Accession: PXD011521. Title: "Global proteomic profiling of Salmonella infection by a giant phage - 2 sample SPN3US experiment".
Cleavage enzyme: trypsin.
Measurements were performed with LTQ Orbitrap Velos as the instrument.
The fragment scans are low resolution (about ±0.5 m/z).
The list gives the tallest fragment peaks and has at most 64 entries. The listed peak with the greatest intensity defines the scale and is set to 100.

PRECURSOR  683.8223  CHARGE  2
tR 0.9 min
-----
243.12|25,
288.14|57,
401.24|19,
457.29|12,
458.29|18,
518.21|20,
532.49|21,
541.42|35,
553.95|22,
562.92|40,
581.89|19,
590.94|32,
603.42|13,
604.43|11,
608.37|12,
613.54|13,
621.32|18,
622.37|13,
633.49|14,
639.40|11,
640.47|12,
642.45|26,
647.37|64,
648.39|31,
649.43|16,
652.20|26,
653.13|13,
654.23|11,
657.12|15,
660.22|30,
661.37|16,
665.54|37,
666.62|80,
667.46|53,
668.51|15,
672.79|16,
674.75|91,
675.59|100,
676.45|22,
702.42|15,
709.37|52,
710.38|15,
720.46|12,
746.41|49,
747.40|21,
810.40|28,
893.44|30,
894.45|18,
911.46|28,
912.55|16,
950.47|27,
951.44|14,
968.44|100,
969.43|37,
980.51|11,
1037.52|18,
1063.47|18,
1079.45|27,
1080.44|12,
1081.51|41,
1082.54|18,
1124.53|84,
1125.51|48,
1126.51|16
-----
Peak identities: p-H2O++ = 674.75, y10 = 1124.53, y5 = 647.37, y2 = 288.14, y6 = 746.41, y10 isotope = 1125.51, y10++ = 562.92, y5 isotope = 648.39, y7 = 893.44, b10 = 1079.45, b2 = 243.12, y6 isotope = 747.40, y4 = 518.21, y9 = 1037.52, b6 = 621.32, y7 isotope = 894.45, b7-H2O = 702.42, b7 = 720.46, b10 isotope = 1080.44, y8 = 980.51
Suggested sequence: LESGSFVEDDLR, 0.99
PTMs: none | Elemental formula: C58H91N15O23 | Mass error: -8.2 ppm | Cleavages seen: 8 of 11 | Neutral mass: 1365.630 Da | Stretches of unproven order: L1-E2, L11-R12